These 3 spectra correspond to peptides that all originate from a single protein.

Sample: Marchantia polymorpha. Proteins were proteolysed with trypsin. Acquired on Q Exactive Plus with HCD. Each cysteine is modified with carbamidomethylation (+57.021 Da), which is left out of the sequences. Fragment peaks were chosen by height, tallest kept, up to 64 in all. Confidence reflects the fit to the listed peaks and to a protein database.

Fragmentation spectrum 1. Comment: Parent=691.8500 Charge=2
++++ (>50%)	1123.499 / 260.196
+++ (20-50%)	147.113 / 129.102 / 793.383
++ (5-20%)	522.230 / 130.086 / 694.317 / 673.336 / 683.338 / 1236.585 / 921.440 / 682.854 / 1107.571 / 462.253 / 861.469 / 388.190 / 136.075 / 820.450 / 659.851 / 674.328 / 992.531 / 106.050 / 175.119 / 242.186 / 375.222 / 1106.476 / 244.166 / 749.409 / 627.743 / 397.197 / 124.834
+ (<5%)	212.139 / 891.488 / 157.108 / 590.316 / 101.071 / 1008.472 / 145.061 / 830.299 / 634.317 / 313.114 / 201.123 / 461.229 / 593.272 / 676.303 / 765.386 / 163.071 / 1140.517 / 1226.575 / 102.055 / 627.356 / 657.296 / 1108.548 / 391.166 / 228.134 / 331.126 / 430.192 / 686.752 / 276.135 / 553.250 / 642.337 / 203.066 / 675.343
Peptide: RYSDATVQSDIK (near certain)
Interpreted peaks: imm Q (101.07); y(1)-18 (129.10); y(1)-17 (130.09); imm Y (136.08); y(1) (147.11); internal TV (201.12); internal SD (203.07); internal VQ (228.13); y(2)-18 (242.19); y(2) (260.20); internal QSD-18 (313.11); internal QSD (331.13); y(3) (375.22); b(7)-18(2+) (388.19); b(7)(2+) (397.20); internal VQSD (430.19); b(8)(2+) (461.23); y(4) (462.25); b(4) (522.23); b(10)-18(2+) (553.25); y(5) (590.32); b(5) (593.27); b(6)-18 (676.30); prec-17(2+) (683.34); b(6) (694.32); a(7) (765.39); b(7) (793.38); y(8) (861.47); b(8) (921.44); b(9) (1008.47); b(10)-17 (1106.48); b(10) (1123.50); y(11) (1226.58); b(11) (1236.59)

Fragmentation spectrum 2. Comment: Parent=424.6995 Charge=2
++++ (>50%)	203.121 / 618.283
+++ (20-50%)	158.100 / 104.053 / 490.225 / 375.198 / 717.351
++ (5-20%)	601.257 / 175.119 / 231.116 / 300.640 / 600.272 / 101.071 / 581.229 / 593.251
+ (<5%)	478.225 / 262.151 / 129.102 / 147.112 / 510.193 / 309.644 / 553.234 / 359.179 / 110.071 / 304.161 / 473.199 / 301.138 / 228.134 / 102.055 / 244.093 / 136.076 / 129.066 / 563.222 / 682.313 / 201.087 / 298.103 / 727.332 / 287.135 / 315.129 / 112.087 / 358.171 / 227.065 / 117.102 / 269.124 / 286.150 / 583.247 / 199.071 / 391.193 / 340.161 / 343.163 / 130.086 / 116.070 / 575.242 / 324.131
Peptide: MVQDAER (near certain)
Interpreted peaks: imm Q (101.07); imm E (102.06); imm M (104.05); imm R-17 (112.09); y(1) (175.12); internal AE (201.09); a(2) (203.12); internal VQ (228.13); b(2) (231.12); internal QD (244.09); y(2)-18 (286.15); y(2)-17 (287.14); y(5)-18(2+) (300.64); y(2) (304.16); y(5)(2+) (309.64); internal QDA (315.13); internal VQD (343.16); y(3)-17 (358.17); y(3) (375.20); y(4)-17 (473.20); y(4) (490.23); y(5)-18 (600.27); y(5)-17 (601.26); y(5) (618.28); y(6) (717.35)

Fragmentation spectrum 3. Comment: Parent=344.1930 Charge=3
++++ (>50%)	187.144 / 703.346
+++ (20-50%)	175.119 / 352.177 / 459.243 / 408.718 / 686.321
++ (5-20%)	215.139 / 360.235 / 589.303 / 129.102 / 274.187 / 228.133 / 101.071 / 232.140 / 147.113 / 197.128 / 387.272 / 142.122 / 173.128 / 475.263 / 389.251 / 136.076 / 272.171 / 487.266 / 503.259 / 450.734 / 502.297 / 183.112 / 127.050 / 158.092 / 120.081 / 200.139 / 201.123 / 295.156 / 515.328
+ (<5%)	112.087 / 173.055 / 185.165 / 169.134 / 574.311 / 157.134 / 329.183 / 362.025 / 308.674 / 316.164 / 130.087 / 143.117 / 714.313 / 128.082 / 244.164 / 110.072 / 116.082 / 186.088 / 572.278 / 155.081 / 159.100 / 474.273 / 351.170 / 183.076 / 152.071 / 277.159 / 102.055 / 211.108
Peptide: ITINNDKGR (near certain)
Interpreted peaks: imm R-17 (112.09); y(1)-17 (158.09); y(1) (175.12); a(2) (187.14); b(2)-18 (197.13); internal IN-28 (200.14); b(2) (215.14); internal IN (228.13); y(2) (232.14); y(5)(2+) (295.16); internal TIN (329.18); y(6)(2+) (352.18); y(3) (360.24); y(7)(2+) (408.72); y(8)-17(2+) (450.73); y(8)(2+) (459.24); y(4) (475.26); y(5)-17 (572.28); y(5) (589.30); y(6)-17 (686.32); y(6) (703.35)

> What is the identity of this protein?
Uncharacterized protein (AXG93_3384s1240, A0A176WEL9).

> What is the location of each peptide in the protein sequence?
RYSDATVQSDIK (152-163), ITINNDKGR (579-587), MVQDAER (596-602).

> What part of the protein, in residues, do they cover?
covered=28; length=721 residues; coverage=4%